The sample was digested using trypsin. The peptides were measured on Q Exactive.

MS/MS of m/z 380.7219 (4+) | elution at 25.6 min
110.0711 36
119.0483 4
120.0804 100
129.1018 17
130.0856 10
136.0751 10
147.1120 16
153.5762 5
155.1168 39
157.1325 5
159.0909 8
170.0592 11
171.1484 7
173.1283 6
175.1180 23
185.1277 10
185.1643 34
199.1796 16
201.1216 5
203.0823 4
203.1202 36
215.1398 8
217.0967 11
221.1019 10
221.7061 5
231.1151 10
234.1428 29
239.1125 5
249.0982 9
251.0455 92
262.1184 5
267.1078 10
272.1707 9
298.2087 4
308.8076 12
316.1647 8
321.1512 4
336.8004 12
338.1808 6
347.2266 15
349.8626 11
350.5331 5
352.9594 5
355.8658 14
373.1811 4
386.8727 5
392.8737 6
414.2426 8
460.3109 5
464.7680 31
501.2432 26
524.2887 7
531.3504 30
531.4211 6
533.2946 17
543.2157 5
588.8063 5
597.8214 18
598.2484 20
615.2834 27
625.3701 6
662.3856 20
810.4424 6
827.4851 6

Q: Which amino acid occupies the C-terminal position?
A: Arginine, symbol R.

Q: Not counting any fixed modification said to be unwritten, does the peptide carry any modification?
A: Negative.

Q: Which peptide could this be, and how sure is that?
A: VIIEHTGQTLRPR
Confidence: near certain, 99%

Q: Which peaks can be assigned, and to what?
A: y1 +R 175.1180, y2 +P 272.1707, y7 827.4851, y7²⁺ 414.2426, y8²⁺ +T 464.7680, y9²⁺ +H 533.2946, y9³⁺ 355.8658, y10²⁺ +E 597.8214, y5-NH3 625.3701, y7-NH3 810.4424, y9-H2O²⁺ 524.2887, y10-H2O²⁺ 588.8063, a2 185.1643, imm. H 110.0711

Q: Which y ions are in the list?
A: y1, y2, y7, y8, y9 and y10.

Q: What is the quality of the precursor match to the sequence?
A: The error is -3.0 ppm relative to the theoretical m/z of 380.7230.